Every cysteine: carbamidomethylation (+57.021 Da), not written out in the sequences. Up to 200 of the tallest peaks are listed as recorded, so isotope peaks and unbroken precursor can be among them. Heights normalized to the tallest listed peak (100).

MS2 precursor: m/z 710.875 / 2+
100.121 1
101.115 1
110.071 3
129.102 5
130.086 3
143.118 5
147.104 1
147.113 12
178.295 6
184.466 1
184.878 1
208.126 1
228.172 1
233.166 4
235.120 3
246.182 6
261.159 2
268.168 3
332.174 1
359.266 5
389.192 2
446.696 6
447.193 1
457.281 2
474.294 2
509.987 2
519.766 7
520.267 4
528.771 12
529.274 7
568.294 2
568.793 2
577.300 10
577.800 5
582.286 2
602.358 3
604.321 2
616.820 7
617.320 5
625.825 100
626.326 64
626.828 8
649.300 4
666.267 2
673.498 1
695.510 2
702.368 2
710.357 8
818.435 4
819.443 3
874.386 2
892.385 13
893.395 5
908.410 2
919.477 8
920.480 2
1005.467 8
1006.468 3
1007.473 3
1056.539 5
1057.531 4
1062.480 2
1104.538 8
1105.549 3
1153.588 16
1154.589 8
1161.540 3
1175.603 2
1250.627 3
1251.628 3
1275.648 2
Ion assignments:
110.071 → H immonium
129.102 → y1-H2O
130.086 → y1-NH3
143.118 → a2
147.113 → y1
228.172 → y2-H2O
235.120 → PH internal
246.182 → y2
268.168 → b3
332.174 → PPH internal
359.266 → y3
474.294 → y4
519.766 → y9-H2O²⁺
520.267 → y9-H2O²⁺ isotope
528.771 → y9²⁺
529.274 → y9²⁺ isotope
568.294 → y10-H2O²⁺
568.793 → y10-NH3²⁺
577.300 → y10²⁺
577.800 → y10²⁺ isotope
602.358 → y5
616.820 → y11-H2O²⁺
617.320 → y11-H2O²⁺ isotope
625.825 → y11²⁺
626.326 → y11²⁺ isotope
626.828 → y11²⁺ 2nd isotope
649.300 → PPHTTD internal
702.368 → precursor-NH3²⁺
818.435 → y7
819.443 → y7 isotope
919.477 → y8
920.480 → y8 isotope
1056.539 → y9
1062.480 → b10
1153.588 → y10
1154.589 → y10 isotope
1250.627 → y11
1251.628 → y11 isotope
Potential peptides:
1) GLPPHTTDQDLVK (confident, 99%)
PTMs: none
Molecular formula: C62H101N17O21
Monoisotopic mass: 1419.7358 Da
Backbone bonds with an ion: 10 of 12
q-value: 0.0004
Source protein: RNA-binding motif, single-stranded-interacting protein 1 (RBMS1, P29558)
Taxon: Homo sapiens
Neutral mass: 1419.735 Da
Order taken from the database: G1-L2, T7-D8

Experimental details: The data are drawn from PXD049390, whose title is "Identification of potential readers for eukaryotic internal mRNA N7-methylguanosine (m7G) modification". The sample was obtained from Homo sapiens. Recorded for this sample: strain: HepG2; material: cell lysate; extract: biotinylated RNA probe streptavidin pull-down; fraction: gel band 05. For digestion, trypsin was used. Acquired on Orbitrap Fusion Lumos.